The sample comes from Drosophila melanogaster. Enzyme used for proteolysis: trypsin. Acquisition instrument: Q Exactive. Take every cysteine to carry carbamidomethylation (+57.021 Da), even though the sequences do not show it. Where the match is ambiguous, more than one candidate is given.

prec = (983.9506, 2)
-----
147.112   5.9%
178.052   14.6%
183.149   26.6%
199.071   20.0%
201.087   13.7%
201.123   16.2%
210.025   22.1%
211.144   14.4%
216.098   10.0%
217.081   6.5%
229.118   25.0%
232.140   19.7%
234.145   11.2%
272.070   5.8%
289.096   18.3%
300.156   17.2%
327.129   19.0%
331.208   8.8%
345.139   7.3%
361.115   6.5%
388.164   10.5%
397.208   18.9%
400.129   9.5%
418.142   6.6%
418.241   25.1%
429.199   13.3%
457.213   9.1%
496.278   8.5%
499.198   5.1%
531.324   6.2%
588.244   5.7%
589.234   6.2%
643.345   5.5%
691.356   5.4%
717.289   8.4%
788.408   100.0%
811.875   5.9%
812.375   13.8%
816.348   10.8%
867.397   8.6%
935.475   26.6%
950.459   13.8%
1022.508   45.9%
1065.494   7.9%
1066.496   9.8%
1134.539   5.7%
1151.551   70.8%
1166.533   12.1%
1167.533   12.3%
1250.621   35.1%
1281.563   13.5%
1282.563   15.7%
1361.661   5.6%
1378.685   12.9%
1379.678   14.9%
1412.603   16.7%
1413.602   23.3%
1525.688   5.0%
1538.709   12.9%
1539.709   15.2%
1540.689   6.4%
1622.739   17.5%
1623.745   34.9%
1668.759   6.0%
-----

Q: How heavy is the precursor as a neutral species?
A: First m/z − 1.00728, then × 2: 1965.887 Da.

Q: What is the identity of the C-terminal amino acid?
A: That is arginine (R).

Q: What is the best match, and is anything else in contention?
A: DLAECQVESFPCLSVGR
Confidence: near certain
Not ruled out: none in contention

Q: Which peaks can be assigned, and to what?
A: internal ES-H2O = 199.071, internal AE = 201.087, a2 = 201.123, internal ES = 217.081, b2 = 229.118, y2 = 232.140, internal CQ = 289.096, b3 = 300.156, y3 = 331.208, internal AEC = 361.115, internal CQV = 388.164, internal ECQ-H2O = 400.129, internal ECQ = 418.142, y4 = 418.241, b4 = 429.199, y5 = 531.324, b5 = 589.234, y6 = 691.356, b6 = 717.289, y7 = 788.408, b7 = 816.348, y8 = 935.475, y9 = 1022.508, y10 = 1151.551, y11 = 1250.621, y12-NH3 = 1361.661, y12 = 1378.685, y12 13C = 1379.678, y13 = 1538.709, y13 13C = 1539.709

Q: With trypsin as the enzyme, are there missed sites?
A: Count: 0.

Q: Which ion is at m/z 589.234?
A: m/z 589.234 is labelled b5, which refers to the first 5 residues (DLAEC), charge 1+.

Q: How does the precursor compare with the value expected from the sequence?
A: The theoretical value, m/z 983.9535, yields a relative error of -2.9 ppm.